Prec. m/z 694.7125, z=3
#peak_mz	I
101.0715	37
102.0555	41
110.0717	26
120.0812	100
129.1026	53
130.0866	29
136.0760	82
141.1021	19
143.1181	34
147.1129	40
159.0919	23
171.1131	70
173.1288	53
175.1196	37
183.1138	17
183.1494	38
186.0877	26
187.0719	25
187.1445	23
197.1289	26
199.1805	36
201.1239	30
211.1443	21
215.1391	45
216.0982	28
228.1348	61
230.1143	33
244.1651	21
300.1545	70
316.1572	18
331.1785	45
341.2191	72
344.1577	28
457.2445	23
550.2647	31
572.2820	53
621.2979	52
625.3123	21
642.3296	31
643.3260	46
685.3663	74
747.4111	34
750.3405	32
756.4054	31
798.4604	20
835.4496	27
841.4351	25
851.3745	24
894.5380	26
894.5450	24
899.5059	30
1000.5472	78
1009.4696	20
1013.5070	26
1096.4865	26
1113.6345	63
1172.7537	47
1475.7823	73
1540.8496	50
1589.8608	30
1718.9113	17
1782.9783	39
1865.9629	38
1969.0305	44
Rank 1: LGELEGNAK(+57.02)LTTILAYYR (moderate)
Neutral mass: 2081.116 Da
Identified fragments: 102.0555 is immonium E; 136.0760 is immonium Y; 143.1181 is a2; 171.1131 is b2; 175.1196 is y1; 300.1545 is b3; 572.2820 is y4; 685.3663 is y5; 747.4111 is b14-17^2; 798.4604 is y6; 835.4496 is y14^2; 899.5059 is y7; 1000.5472 is y8; 1113.6345 is y9; 1540.8496 is y13; 1782.9783 is y15; 1969.0305 is y17

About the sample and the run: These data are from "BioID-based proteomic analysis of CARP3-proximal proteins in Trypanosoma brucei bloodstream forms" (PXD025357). Biological source: Trypanosoma brucei. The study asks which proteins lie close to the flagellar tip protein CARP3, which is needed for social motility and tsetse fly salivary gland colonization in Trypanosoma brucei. Experimental condition: material: cells; time: bloodstream form. Digestion was done with trypsin. The mass spectrometer was Q Exactive. Fragments with a clear isotope pattern were recalculated as singly charged ions.